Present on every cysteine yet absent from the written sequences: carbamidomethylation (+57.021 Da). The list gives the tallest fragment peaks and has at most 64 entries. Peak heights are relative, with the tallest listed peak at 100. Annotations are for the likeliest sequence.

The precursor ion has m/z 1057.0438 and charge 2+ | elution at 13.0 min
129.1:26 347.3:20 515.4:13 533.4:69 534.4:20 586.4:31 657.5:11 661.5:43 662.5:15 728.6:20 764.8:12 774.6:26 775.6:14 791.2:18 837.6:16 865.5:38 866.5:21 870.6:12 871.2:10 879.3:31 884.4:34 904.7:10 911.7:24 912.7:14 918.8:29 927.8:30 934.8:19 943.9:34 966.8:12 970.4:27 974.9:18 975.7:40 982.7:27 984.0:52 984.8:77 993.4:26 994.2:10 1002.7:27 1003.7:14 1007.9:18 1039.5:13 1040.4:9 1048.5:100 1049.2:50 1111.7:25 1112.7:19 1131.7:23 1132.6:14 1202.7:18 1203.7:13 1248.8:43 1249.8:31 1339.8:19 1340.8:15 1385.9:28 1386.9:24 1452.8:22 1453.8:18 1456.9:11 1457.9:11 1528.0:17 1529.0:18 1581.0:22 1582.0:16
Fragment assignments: 347.3 y3 | 533.4 y5 | 661.5 y6 | 774.6 y7 | 911.7 y8 | 982.7 y9 | 1111.7 y10 | 1248.8 y11 | 1385.9 y12 | 1456.9 y13 | 1528.0 y14 | 764.8 y14(2+) | 879.3 y16(2+) | 943.9 y17(2+) | 1007.9 y18(2+) | 586.4 b5 | 657.5 b6 | 728.6 b7 | 865.5 b8 | 1002.7 b9 | 1131.7 b10 | 1202.7 b11 | 1339.8 b12 | 1452.8 b13 | 1581.0 b14 | 791.2 b14(2+) | 884.4 b16(2+) | 927.8 b17(2+) | 129.1 y1-H2O | 515.4 y5-H2O | 837.6 a8 | 1048.5 parent-H2O(2+) | 534.4 y5 M+1 | 662.5 y6 M+1 | 775.6 y7 M+1 | 866.5 b8 M+1 | 912.7 y8 M+1 | 1003.7 b9 M+1 | 1112.7 y10 M+1 | 1132.6 b10 M+1 | 1203.7 b11 M+1 | 1249.8 y11 M+1 | 1340.8 b12 M+1 | 1386.9 y12 M+1 | 1453.8 b13 M+1 | 1457.9 y13 M+1 | 1529.0 y14 M+1 | 1582.0 b14 M+1
Candidate peptides: {"VKENDAAHHEAHLKGESIK": 0.99}
PTMs: none | Calculated monoisotopic mass: 2112.0712 Da | Bond coverage: 15 of 18 | Measured neutral mass: 2112.073 Da | Order not shown by the fragments: N4-D5, G15-E16, I18-K19

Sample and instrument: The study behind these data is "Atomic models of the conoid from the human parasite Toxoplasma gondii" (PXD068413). The sample was taken from Toxoplasma gondii. Protease: trypsin. The mass spectrometer used for acquisition was Orbitrap Eclipse. MS2 resolution: low (0.5 m/z tolerance).